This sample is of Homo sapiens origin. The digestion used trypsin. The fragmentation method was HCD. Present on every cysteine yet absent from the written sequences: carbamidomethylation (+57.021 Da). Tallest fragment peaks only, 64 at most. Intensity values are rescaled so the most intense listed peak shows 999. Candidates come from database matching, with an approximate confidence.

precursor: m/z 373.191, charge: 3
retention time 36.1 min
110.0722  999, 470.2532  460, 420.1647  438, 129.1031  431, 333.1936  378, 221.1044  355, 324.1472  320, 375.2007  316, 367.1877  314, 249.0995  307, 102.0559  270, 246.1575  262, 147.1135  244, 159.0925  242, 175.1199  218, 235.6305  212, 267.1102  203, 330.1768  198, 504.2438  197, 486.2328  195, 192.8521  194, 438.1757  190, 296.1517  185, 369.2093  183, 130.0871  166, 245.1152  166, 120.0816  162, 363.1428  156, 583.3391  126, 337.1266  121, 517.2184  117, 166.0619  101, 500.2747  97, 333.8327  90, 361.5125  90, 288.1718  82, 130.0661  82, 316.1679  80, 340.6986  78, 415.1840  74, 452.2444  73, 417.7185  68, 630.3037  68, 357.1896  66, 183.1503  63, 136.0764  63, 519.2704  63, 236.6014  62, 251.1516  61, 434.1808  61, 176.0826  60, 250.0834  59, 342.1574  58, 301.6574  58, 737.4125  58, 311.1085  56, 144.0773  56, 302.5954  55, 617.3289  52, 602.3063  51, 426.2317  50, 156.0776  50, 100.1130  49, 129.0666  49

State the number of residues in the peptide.
It contains 9 residues.

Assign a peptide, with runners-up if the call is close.
EHNGPIHWK
Confidence in the match: very high

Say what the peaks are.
[(102.0559, "a1"), (110.0722, "immonium H"), (129.1031, "y1-H2O"), (130.0871, "y1-NH3"), (147.1135, "y1"), (159.0925, "immonium W"), (235.6305, "y3²⁺"), (249.0995, "b2-H2O"), (251.1516, "int(IH)"), (267.1102, "b2"), (296.1517, "int(HW-CO)"), (316.1679, "y2-NH3"), (324.1472, "int(HW)"), (330.1768, "y8³⁺"), (333.1936, "y2"), (340.6986, "y5²⁺"), (363.1428, "b3-H2O"), (367.1877, "precursor-H2O³⁺"), (369.2093, "y6²⁺"), (417.7185, "y7-NH3²⁺"), (420.1647, "b4-H2O"), (426.2317, "y7²⁺"), (438.1757, "b4"), (452.2444, "y3-H2O"), (470.2532, "y3"), (486.2328, "b8²⁺"), (517.2184, "b5-H2O"), (583.3391, "y4"), (630.3037, "b6-H2O"), (737.4125, "y6")]